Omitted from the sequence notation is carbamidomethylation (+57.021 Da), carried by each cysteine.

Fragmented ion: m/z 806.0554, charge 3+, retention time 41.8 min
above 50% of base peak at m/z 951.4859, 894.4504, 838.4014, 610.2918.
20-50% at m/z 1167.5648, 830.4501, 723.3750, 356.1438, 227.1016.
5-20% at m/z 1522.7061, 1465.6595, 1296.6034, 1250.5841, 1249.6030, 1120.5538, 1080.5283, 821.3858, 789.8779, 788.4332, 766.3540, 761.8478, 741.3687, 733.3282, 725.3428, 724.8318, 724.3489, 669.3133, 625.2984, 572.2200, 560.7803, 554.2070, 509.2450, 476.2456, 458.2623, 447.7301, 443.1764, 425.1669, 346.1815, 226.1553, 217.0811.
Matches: none found
Observed mass: 2415.144 Da

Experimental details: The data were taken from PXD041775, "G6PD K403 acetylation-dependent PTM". Organism: Homo sapiens. Sample conditions: strain: HEK293T; material: immunoprecipitated Flag-tagged G6PD (gel band); extract: anti-Flag immunoprecipitation, in-gel tryptic digest. Enzymatic digestion was performed using trypsin. MS instrument: Q Exactive | fragmentation: HCD.